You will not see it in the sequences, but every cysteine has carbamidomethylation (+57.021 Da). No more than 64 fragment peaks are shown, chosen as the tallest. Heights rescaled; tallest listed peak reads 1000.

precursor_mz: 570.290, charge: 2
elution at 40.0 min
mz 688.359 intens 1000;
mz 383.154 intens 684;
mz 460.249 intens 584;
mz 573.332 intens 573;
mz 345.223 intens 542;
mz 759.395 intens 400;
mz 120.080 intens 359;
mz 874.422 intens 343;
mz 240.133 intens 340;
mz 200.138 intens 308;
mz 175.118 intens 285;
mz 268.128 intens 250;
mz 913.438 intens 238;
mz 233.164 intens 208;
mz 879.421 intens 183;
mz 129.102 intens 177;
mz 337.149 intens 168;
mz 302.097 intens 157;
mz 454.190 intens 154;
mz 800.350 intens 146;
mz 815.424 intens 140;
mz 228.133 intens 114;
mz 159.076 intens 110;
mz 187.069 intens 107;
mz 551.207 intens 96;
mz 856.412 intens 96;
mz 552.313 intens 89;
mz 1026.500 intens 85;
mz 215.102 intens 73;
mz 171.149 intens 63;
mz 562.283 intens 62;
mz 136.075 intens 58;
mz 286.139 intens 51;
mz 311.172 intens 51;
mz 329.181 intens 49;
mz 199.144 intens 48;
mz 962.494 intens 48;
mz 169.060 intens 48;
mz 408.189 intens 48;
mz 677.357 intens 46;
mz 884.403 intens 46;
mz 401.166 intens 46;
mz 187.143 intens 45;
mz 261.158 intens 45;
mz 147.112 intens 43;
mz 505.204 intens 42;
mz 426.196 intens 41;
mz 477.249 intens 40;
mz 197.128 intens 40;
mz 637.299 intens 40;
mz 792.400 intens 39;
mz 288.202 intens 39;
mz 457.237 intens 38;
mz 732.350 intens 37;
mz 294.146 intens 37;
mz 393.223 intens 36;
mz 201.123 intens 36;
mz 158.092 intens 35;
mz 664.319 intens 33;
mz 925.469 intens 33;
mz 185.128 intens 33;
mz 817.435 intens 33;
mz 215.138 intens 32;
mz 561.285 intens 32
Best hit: IFSDM[Oxidation]LLER (prob. 0.90)
Modified residues: oxidation on M5
Molecular formula: C50H82N12O16S
Backbone bonds with an ion: 5 of 8
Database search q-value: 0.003
Observed mass: 1138.565 Da
Order not fixed by the main ion series: M5-E8
Peak identities:
mz 688.359 intens 1000 none;
mz 383.154 intens 684 none;
mz 460.249 intens 584 none;
mz 573.332 intens 573 none;
mz 345.223 intens 542 none;
mz 759.395 intens 400 none;
mz 120.080 intens 359 Imm-F;
mz 874.422 intens 343 none;
mz 240.133 intens 340 none;
mz 200.138 intens 308 none;
mz 175.118 intens 285 y1;
mz 268.128 intens 250 none;
mz 913.438 intens 238 none;
mz 233.164 intens 208 a2;
mz 879.421 intens 183 y7;
mz 129.102 intens 177 none;
mz 337.149 intens 168 none;
mz 302.097 intens 157 none;
mz 454.190 intens 154 none;
mz 800.350 intens 146 none;
mz 815.424 intens 140 y7-CH4SO;
mz 228.133 intens 114 none;
mz 159.076 intens 110 none;
mz 187.069 intens 107 none;
mz 551.207 intens 96 none;
mz 856.412 intens 96 none;
mz 552.313 intens 89 none;
mz 1026.500 intens 85 y8;
mz 215.102 intens 73 none;
mz 171.149 intens 63 none;
mz 562.283 intens 62 none;
mz 136.075 intens 58 none;
mz 286.139 intens 51 none;
mz 311.172 intens 51 none;
mz 329.181 intens 49 none;
mz 199.144 intens 48 none;
mz 962.494 intens 48 y8-CH4SO;
mz 169.060 intens 48 none;
mz 408.189 intens 48 none;
mz 677.357 intens 46 y5;
mz 884.403 intens 46 none;
mz 401.166 intens 46 none;
mz 187.143 intens 45 none;
mz 261.158 intens 45 b2;
mz 147.112 intens 43 none;
mz 505.204 intens 42 none;
mz 426.196 intens 41 none;
mz 477.249 intens 40 none;
mz 197.128 intens 40 none;
mz 637.299 intens 40 none;
mz 792.400 intens 39 y6;
mz 288.202 intens 39 none;
mz 457.237 intens 38 none;
mz 732.350 intens 37 none;
mz 294.146 intens 37 none;
mz 393.223 intens 36 none;
mz 201.123 intens 36 none;
mz 158.092 intens 35 y1-NH3;
mz 664.319 intens 33 none;
mz 925.469 intens 33 none;
mz 185.128 intens 33 none;
mz 817.435 intens 33 none;
mz 215.138 intens 32 none;
mz 561.285 intens 32 parent-H2O++

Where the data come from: The analysed material came from Caenorhabditis elegans. The sample: material: embryos; treatment: heat stress (26 °C); extract: GFP-Trap immunoprecipitation. Protease for the digest: trypsin. Mass spectrometer: Orbitrap Exploris 480. Fragmentation method: HCD.